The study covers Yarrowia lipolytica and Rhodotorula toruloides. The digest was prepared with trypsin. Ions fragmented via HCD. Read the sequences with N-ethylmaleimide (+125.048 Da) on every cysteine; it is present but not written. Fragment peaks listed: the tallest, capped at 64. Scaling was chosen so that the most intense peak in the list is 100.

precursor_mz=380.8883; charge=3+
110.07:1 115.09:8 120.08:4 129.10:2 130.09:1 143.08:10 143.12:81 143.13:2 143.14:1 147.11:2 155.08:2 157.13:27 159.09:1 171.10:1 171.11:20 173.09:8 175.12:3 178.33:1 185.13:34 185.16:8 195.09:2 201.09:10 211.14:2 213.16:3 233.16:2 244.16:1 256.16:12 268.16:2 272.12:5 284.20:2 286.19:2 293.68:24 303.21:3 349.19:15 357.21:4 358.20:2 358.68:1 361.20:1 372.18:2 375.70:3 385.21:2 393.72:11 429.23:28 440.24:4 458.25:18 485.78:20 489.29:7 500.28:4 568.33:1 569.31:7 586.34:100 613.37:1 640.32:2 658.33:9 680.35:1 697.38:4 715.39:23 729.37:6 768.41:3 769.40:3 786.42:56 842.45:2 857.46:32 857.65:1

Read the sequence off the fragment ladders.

Precursor m/z 380.8883, charge 3+, neutral mass 1139.643 Da.

Stepping through the y ions from the C-terminus, beginning from water plus a proton (19.018):
y1 147.11: +128.09 = K
y2 303.21: +156.10 = R
y3 489.29: +186.08 = W
y4 586.34: +97.05 = P
y5 715.39: +129.05 = E
y6 786.42: +71.03 = A
y7 857.46: +71.04 = A
MH+ minus the last y ion: 283.19 = a gap (residues unknown)

b ions in order from the N-terminus, measured from a proton (1.007):
b2 171.11: +170.10 = perhaps A + V, or G + L/I (order unknown)
b3 284.20: +113.09 = L/I

These steps get as far as <gap 170.10>LAAEPWRK, leaving the gaps open. Leu and Ile weigh the same, so both are written L.

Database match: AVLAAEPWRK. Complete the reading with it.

170.10 Da is AV, whose residues add up to 170.106.
Calculated mass 1139.645 Da; observed 1139.643 Da.

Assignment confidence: very high, 99%
Fragment annotation:
- 147.11: y1
- 303.21: y2
- 489.29: y3
- 586.34: y4
- 293.68: y4^2+
- 715.39: y5
- 358.20: y5^2+
- 786.42: y6
- 393.72: y6^2+
- 857.46: y7
- 429.23: y7^2+
- 485.78: y8^2+
- 357.21: y9^3+
- 171.11: b2
- 284.20: b3
- 129.10: y1-18
- 130.09: y1-17
- 286.19: y2-17
- 568.33: y4-18
- 569.31: y4-17
- 697.38: y5-18
- 349.19: y5-18^2+
- 768.41: y6-18
- 769.40: y6-17
- 143.12: a2
- 115.09: AA-28 internal
- 143.08: AA internal
- 157.13: LA-28 internal
- 173.09: AE-28 internal
- 185.13: LA internal
- 185.16: VL-28 internal
- 201.09: AE internal
- 213.16: VL internal
- 256.16: LAA internal
- 272.12: AAE internal
- 385.21: LAAE internal
- 440.24: PWR internal
- 159.09: immonium W